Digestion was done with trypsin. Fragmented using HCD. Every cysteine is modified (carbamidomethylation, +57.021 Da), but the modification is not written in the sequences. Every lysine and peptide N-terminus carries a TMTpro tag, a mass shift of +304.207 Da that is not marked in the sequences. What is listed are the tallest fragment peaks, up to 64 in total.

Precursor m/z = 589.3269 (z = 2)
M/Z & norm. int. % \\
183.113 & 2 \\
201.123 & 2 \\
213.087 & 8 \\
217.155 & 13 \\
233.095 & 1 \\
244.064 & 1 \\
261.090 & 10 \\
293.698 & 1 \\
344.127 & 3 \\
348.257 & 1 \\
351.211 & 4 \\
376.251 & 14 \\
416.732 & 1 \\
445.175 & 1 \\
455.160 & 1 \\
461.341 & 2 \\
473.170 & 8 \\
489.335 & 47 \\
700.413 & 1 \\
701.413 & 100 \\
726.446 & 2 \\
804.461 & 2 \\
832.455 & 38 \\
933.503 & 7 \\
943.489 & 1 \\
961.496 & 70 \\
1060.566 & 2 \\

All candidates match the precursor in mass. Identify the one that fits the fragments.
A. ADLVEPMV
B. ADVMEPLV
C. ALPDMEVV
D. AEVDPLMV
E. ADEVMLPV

The answer is ALPDMEVV, option C. b and y ions matched: 2 for A, 2 for B, 7 for C, 2 for D and 2 for E.

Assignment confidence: 0.99
Peaks accounted for: 701.413: b4, 961.496: b6, 489.335: b2, 832.455: b5, 376.251: b1, 217.155: y2, 261.090: int ME, 473.170: int PDME, 213.087: int PD, 933.503: a6, 344.127: int PDM, 804.461: a5, 461.341: a2, 1060.566: b7, 348.257: a1, 943.489: b6-H2O, 233.095: int ME-CO